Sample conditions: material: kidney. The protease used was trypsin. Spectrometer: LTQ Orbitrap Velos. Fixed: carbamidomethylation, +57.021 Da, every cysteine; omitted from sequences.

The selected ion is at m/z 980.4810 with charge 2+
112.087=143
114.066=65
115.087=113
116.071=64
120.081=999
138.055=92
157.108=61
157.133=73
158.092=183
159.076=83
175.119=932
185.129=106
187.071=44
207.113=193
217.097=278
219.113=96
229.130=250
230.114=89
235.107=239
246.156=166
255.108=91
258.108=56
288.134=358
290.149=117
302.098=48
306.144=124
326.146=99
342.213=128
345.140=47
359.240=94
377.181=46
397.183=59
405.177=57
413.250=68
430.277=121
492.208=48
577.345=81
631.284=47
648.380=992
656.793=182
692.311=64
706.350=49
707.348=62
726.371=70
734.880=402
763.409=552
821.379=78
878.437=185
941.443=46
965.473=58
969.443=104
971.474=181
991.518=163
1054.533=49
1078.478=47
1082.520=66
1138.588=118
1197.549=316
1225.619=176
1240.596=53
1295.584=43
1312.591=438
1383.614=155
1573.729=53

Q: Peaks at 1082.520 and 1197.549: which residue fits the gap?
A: The residue mass of aspartate (D) is 115.027, which matches the gap of 115.029.

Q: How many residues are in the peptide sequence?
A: 18 residues in total.

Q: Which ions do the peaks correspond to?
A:
- F immonium, 120.081
- y6+, 648.380
- y1+, 175.119
- y7+, 763.409
- y13++, 734.880
- b3-H2O+, 288.134
- b11+, 1197.549
- b2-H2O+, 217.097
- y2-NH3+, 229.130
- b2+, 235.107
- a2+, 207.113
- y8+, 878.437
- y1-NH3+, 158.092
- b12++, 656.793
- prec-H2O++, 971.474
- y11+, 1225.619
- y2+, 246.156
- y9+, 991.518
- b13+, 1383.614
- R-NH3 immonium, 112.087
- y3-NH3+, 342.213
- b3+, 306.144
- y4+, 430.277
- y10+, 1138.588
- internal AFA, 290.149
- internal AL, 185.129
- b9+, 969.443
- internal AF, 219.113
- y3+, 359.240
- internal SAA, 230.114
- internal SA, 159.076
- y5+, 577.345
- internal AL-CO, 157.133
- y13-NH3++, 726.371
- y4-NH3+, 413.250
- b10+, 1082.520
- b13++, 692.311
- y1-H2O+, 157.108
- internal DAFA, 405.177
- internal AAD, 258.108
- a10+, 1054.533
- internal DDA, 302.098
- b5+, 492.208
- b6-NH3+, 631.284
- internal SAAD, 345.140
- a9+, 941.443
- b4+, 377.181
- internal AD, 187.071

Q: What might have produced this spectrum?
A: FSAADRSSFIDDAFALAR (99%)

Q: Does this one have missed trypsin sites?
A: 1, C-terminal to R6.

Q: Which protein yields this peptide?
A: Glutamyl aminopeptidase (Enpep, P16406), residues 641 to 658.

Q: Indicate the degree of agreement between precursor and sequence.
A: Against the calculated m/z of 980.4816, the error is -0.6 ppm.

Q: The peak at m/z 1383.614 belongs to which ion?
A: The ion b13+ accounts for m/z 1383.614: the first 13 residues (FSAADRSSFIDDA), charge 1+.